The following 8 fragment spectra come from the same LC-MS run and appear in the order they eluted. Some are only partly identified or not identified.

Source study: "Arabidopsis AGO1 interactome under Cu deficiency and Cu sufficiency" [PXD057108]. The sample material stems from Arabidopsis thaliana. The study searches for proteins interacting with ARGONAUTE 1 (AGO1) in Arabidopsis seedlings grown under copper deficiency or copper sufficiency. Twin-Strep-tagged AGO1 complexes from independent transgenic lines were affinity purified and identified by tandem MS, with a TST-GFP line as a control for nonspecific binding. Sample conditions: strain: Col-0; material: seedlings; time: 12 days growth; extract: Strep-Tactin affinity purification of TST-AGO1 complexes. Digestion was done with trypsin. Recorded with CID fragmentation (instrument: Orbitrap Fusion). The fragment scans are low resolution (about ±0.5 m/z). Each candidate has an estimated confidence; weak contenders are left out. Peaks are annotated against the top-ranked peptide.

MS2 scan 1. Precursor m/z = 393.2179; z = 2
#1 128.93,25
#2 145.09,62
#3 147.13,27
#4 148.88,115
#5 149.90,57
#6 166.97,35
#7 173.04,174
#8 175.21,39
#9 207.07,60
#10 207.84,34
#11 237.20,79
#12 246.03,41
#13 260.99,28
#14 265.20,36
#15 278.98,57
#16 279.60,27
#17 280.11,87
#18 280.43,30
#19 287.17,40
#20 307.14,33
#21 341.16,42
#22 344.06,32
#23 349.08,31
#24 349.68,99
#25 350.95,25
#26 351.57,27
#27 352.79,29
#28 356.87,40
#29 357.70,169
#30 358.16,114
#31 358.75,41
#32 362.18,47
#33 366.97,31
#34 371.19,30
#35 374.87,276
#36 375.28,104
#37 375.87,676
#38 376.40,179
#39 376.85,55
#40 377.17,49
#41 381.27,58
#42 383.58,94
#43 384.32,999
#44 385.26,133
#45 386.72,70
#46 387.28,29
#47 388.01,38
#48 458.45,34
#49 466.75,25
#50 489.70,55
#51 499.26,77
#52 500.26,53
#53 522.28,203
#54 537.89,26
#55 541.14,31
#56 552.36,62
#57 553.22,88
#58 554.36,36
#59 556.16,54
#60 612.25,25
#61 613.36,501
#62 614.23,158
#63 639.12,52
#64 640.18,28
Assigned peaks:
175.21,y1
499.26,y4
613.36,y6
357.70,y7 2+
173.04,b2
287.17,b4
145.09,a2
614.23,y6 isotope
Interpretation: ATGGPNLR - confident
Elemental formula: C32H56N12O11 | Monoisotopic mass: 784.4192 Da | Mass error: +2.7 ppm | Intensity explained: 20% | Protein match: Mitogen-activated protein kinase kinase 5 (MKK5, Q8RXG3) | Position in protein: 328-335 | Organism: Arabidopsis thaliana | Order not fixed by the main ion series: P5-L7

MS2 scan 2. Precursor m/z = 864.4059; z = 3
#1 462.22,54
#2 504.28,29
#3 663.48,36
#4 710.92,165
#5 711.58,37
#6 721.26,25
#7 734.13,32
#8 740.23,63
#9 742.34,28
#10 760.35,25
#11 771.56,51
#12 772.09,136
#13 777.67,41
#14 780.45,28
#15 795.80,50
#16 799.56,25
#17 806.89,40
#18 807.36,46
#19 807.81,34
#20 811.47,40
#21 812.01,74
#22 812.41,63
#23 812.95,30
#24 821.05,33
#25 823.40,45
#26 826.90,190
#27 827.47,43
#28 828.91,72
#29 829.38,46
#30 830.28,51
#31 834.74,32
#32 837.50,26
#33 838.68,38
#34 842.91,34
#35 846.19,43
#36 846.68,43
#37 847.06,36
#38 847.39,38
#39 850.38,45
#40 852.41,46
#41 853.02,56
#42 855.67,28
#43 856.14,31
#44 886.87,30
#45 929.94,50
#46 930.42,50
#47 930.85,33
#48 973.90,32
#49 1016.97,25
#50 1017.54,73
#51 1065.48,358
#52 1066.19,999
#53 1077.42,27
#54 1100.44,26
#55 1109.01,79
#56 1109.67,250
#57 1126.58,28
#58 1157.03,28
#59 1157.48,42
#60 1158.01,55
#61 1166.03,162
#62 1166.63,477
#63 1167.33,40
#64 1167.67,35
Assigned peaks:
823.40,y7
1065.48,y20 2+
710.92,y20 3+
1166.03,y22 2+
826.90,y23 3+
462.22,b4
Interpretation: IFNSPSSSDSEDSSTRAPPPPYPR - fairly confident
Elemental formula: C111H167N31O41 | Monoisotopic mass: 2590.1936 Da | Mass error: +0.9 ppm | Intensity explained: 19% | Order not fixed by the main ion series: N3-S4, P5-A17, P18-R24

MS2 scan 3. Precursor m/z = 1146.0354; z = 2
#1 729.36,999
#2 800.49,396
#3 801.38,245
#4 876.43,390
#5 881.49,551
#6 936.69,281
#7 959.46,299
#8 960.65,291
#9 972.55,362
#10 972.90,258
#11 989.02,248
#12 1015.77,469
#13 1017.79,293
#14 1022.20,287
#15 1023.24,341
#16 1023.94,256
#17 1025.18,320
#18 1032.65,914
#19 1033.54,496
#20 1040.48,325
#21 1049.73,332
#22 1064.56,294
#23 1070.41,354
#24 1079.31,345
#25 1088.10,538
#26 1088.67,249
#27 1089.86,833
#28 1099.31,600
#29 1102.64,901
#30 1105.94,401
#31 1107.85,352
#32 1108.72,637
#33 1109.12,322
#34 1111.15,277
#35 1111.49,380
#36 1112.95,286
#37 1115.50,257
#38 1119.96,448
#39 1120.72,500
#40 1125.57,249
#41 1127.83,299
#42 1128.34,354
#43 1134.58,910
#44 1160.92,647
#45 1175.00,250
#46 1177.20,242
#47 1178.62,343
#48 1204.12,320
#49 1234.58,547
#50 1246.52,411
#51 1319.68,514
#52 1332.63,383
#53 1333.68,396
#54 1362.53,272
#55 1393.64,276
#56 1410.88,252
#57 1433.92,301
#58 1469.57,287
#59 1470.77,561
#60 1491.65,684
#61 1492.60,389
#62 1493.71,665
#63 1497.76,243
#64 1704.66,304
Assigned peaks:
729.36,y6
800.49,y7
972.55,y9
1332.63,y12
1469.57,y13
1102.64,y21 2+
959.46,b10
1319.68,b13
1491.65,b15
1115.50,y10-NH3
801.38,y7 isotope
1333.68,y12 isotope
1492.60,b15 isotope
Interpretation: SGVSGVTSFHSIC[+57.0215]GDAPEIENK - fairly confident
Elemental formula: C96H151N27O36S | Monoisotopic mass: 2290.0536 Da | Mass error: +1.2 ppm | Intensity explained: 23% | Order not fixed by the main ion series: G2-F9, S11-C13, G14-D15, P17-K22

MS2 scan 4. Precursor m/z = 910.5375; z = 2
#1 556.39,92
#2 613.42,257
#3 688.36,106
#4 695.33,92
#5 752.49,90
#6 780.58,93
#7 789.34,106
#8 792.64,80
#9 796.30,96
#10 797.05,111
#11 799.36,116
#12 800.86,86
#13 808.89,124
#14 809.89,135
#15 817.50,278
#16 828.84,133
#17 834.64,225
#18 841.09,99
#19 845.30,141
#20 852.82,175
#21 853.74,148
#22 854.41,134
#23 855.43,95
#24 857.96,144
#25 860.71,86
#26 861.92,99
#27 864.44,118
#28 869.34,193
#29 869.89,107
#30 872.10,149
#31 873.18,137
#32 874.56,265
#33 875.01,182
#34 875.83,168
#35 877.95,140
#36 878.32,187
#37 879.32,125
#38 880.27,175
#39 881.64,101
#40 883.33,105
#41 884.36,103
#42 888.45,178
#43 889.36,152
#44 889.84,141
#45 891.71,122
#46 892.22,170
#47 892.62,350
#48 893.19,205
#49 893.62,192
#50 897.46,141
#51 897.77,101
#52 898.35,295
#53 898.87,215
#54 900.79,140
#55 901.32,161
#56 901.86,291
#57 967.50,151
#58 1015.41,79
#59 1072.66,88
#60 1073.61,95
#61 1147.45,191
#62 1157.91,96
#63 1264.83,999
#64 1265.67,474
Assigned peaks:
613.42,y7
854.41,y9
967.50,y10
1264.83,y13
556.39,y6 or b5
901.86,precursor-H2O 2+
855.43,y9 isotope
1265.67,y13 isotope
Interpretation: SVLQKPISLIQGPPGTGK - fairly confident
Elemental formula: C82H142N22O24 | Monoisotopic mass: 1819.0567 Da | Mass error: +2.0 ppm | Intensity explained: 23% | Protein match: Regulator of nonsense transcripts 1 homolog (UPF1, Q9FJR0) | Position in protein: 499-516 | Organism: Arabidopsis thaliana | Order not fixed by the main ion series: S1-K5, P6-S8, I10-Q11, G12-K18

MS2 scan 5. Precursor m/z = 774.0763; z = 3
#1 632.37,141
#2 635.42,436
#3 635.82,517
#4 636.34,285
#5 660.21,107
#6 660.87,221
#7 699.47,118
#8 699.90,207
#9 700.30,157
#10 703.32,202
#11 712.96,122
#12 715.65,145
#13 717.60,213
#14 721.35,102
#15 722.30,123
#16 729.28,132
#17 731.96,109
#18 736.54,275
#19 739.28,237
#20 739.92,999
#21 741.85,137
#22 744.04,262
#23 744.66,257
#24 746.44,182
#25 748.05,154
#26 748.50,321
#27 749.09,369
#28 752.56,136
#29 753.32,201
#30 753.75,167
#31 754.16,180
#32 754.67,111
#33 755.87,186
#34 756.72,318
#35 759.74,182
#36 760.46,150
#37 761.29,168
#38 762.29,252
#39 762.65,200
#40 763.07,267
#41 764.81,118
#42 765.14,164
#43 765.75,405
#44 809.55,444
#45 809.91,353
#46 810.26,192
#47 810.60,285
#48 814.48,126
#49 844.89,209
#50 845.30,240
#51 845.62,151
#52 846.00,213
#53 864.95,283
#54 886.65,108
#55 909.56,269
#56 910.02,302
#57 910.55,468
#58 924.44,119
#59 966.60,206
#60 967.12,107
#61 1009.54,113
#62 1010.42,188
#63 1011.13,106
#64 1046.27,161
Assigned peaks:
635.82,y11 2+
699.47,y12 2+
809.55,y14 2+
909.56,y16 2+
632.37,b6
703.32,b7
760.46,b8
1009.54,y18 2+ or b19 2+
Interpretation: AC[+57.0215]ASLEAGYQPPVTFVVVQKR - fairly confident
Elemental formula: C104H166N28O30S | Monoisotopic mass: 2319.2045 Da | Mass error: +1.1 ppm | Intensity explained: 14% | Order not fixed by the main ion series: A1-L5, P11-R21

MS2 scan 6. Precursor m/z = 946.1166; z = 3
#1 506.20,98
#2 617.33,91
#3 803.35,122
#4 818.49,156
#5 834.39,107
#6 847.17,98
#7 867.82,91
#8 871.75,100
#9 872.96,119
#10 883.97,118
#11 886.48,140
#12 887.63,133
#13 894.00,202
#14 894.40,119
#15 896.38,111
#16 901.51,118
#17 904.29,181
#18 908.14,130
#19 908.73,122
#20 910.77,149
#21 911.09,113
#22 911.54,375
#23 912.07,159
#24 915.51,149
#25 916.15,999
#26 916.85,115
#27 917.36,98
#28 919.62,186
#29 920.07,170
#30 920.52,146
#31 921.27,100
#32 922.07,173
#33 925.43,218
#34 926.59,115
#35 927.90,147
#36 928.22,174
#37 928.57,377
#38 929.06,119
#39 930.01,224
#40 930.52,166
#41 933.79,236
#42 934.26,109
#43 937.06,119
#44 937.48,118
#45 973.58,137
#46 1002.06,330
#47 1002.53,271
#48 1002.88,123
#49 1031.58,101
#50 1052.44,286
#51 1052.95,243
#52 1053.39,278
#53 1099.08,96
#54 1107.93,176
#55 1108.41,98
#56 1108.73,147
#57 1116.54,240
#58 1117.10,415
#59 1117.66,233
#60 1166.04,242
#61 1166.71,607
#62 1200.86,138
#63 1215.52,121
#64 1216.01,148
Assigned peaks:
818.49,y7
916.15,y17 2+
973.58,y18 2+
1002.06,y19 2+
1052.44,y20 2+
1116.54,y21 2+
1166.04,y22 2+
506.20,b5
834.39,b8
1215.52,y23 2+ or b12-NH3
Interpretation: SDGFVVQTGDPEGPAEGFIDPSTEKTR - fairly confident
Elemental formula: C122H186N32O46 | Monoisotopic mass: 2835.3199 Da | Mass error: +2.8 ppm | Intensity explained: 23% | Protein match: Peptidyl-prolyl cis-trans isomerase CYP38, chloroplastic (CYP38, Q9SSA5) | Position in protein: 291-317 | Organism: Arabidopsis thaliana | Order not fixed by the main ion series: S1-V5, P11-D20, P21-R27

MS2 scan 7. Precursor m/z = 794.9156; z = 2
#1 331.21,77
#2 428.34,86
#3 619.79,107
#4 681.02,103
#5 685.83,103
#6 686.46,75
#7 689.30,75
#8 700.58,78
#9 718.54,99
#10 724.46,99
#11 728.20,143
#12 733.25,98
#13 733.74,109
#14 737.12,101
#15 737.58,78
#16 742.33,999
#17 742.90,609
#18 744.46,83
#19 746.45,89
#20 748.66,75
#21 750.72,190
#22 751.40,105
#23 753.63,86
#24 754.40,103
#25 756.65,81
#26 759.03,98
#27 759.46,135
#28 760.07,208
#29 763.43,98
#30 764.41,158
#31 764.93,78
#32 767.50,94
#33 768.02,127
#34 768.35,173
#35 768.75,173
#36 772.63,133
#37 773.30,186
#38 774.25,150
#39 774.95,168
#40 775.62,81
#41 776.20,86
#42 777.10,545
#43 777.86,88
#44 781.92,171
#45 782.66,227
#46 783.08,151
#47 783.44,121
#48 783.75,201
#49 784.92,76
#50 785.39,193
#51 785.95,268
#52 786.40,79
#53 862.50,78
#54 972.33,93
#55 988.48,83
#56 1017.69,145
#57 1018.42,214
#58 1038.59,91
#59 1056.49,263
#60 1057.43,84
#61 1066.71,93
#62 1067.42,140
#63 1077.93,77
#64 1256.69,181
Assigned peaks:
744.46,b9
1056.49,b12
1256.69,b14
428.34,y4-H2O
700.58,y7-NH3
1038.59,b12-H2O
785.95,precursor-H2O 2+
1057.43,b12 isotope
Interpretation: SVAAGGATEQLASLNLS - tentative

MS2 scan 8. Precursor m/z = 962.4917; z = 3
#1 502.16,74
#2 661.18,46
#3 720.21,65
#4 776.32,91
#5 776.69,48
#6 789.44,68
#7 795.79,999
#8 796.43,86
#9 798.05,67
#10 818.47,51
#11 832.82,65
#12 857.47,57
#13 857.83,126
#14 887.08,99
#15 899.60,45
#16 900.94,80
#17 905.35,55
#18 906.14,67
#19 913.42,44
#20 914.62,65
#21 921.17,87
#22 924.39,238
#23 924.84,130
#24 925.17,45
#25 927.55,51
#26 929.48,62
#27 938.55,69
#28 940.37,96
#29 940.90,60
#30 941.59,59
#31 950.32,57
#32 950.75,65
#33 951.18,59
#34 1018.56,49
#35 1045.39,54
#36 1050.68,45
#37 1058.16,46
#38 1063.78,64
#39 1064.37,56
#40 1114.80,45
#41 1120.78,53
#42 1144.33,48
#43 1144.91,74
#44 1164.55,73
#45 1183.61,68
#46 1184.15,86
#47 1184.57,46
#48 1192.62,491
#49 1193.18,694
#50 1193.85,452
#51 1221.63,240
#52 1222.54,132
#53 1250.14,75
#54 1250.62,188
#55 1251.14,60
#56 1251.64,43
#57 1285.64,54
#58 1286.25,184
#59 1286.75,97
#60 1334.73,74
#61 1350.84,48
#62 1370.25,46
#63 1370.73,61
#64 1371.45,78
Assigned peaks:
1164.55,y10
1221.63,y11
1334.73,y12
887.08,y16 2+
1144.33,y21 2+
1192.62,y22 2+
795.79,y22 3+
1250.62,y23 2+
1285.64,y24 2+
857.83,y24 3+
924.39,y26 3+
502.16,b5
776.32,b15 2+
1370.25,b26 2+
1222.54,y11 isotope
Interpretation: DAEADPSSALRPVEIIGTVSC[+57.0215]IEKAEK - fairly confident
Elemental formula: C122H205N33O45S | Monoisotopic mass: 2884.4488 Da | Mass error: +1.5 ppm | Intensity explained: 41% | Order not fixed by the main ion series: A2-E3, S7-R11, P12-I15, T18-E26